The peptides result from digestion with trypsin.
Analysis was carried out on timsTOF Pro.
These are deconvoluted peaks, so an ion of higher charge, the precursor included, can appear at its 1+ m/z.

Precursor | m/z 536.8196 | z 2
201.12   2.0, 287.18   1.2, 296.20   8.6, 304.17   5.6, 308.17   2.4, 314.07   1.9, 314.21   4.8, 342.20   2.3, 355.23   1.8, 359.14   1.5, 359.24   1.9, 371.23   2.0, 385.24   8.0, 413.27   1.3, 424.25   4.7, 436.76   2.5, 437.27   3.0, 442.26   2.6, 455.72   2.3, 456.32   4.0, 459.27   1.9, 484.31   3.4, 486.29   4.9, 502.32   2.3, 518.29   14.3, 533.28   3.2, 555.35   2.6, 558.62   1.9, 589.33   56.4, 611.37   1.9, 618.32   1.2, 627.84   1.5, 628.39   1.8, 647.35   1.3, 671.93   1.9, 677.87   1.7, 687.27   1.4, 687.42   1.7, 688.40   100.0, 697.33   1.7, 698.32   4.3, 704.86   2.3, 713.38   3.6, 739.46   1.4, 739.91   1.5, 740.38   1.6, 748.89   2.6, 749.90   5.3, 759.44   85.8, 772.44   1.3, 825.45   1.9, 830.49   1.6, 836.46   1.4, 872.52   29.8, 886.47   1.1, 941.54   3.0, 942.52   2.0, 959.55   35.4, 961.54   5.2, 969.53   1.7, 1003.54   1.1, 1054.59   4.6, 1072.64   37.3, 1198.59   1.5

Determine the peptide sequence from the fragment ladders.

The precursor ion at m/z 536.8196 carries charge 2+, so its neutral mass is 1071.625 Da.

y ladder, starting at 19.018 for water plus a proton, read from the C-terminus:
y2 304.17: +285.15 = tentatively E + R, or V + W, order unknown
y(n) 518.29: +214.12 = tentatively L/I + T, order unknown
y(n) 589.33: +71.04 = A
y(n) 688.40: +99.07 = V
y(n) 759.44: +71.04 = A
y(n) 872.52: +113.08 = L/I
y(n) 959.55: +87.03 = S
From the final y ion to the whole peptide (MH+): 113.08 = L/I

Series: b; read from: N-terminus; start: a proton (1.007):
b2 201.12: +200.11 = tentatively L/I + S, or T + V, order unknown
b3 314.21: +113.09 = L/I
b4 385.24: +71.03 = A
b5 484.31: +99.07 = V
b6 555.35: +71.04 = A
Subtract the last b ion from the whole peptide (MH+, less water): 499.27 = a stretch of undetermined residues

These steps get as far as LSLAVA{214.12}{285.15}, leaving the gaps open. L = Leu or Ile.

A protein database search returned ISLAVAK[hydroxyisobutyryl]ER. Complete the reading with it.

The gap of 214.12 is K[hydroxyisobutyryl], calculated 214.132.
The gap of 285.15 is ER, calculated 285.144.
Its calculated mass is 1071.629 Da, and the precursor gives 1071.625.

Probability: 0.90
Fragment ions: [(304.17, "y2"), (518.29, "y3"), (589.33, "y4"), (688.40, "y5"), (759.44, "y6"), (872.52, "y7"), (436.76, "y7²⁺"), (959.55, "y8"), (201.12, "b2"), (314.21, "b3"), (385.24, "b4"), (484.31, "b5"), (555.35, "b6"), (941.54, "y8-H2O"), (942.52, "y8-NH3"), (296.20, "b3-H2O"), (1072.64, "p"), (355.23, "int(LAVA)")]